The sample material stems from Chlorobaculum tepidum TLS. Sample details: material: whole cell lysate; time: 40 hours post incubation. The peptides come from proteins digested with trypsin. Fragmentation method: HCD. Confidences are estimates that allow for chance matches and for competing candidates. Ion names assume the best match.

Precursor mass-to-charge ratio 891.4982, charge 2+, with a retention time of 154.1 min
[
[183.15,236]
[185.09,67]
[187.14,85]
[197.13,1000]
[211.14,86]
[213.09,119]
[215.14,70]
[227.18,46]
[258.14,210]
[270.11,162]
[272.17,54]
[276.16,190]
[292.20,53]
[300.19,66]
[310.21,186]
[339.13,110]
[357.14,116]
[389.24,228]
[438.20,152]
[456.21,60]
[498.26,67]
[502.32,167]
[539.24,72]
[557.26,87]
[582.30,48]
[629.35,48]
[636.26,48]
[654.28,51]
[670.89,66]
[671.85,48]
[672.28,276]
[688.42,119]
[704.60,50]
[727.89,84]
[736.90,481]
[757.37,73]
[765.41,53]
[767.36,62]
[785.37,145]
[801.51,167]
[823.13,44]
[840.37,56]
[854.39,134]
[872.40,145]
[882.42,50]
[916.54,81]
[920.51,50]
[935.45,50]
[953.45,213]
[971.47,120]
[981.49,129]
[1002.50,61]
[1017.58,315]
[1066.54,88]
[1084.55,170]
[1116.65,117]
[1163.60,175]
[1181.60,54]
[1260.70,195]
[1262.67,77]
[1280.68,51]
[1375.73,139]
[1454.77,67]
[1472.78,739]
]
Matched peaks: 276.16 is y2 | 389.24 is y3 | 502.32 is y4 | 688.42 is y6 | 801.51 is y7 | 916.54 is y8 | 1017.58 is y9 | 1116.65 is y10 | 1260.70 is y12 | 1375.73 is y13 | 1472.78 is y14 | 736.90 is y14(2+) | 197.13 is b2 | 310.21 is b3 | 765.41 is b8 | 981.49 is b10 | 1181.60 is b12 | 1280.68 is b13 | 258.14 is y2-H2O | 1454.77 is y14-H2O | 727.89 is y14-H2O(2+) | 292.20 is b3-H2O | 1163.60 is b12-H2O | 1262.67 is b13-H2O | 183.15 is PI-CO internal | 185.09 is PD-CO internal | 211.14 is PI internal | 213.09 is PD internal | 227.18 is II internal | 270.11 is PDG internal | 300.19 is LSV internal | 357.14 is PDGS internal | 456.21 is PDGSV internal | 557.26 is PDGSVT internal
Peptide matches:
1) VPIPDGSVTDLSVIIEK | 0.99
Modified residues: none | Elemental formula: C80H136N18O27 | Monoisotopic mass: 1780.9822 Da | Intensity explained: 69% | Species: Chlorobaculum tepidum | Precursor neutral mass: 1780.982 Da | Order not shown by the fragments: V1-P2, G6-S7, E16-K17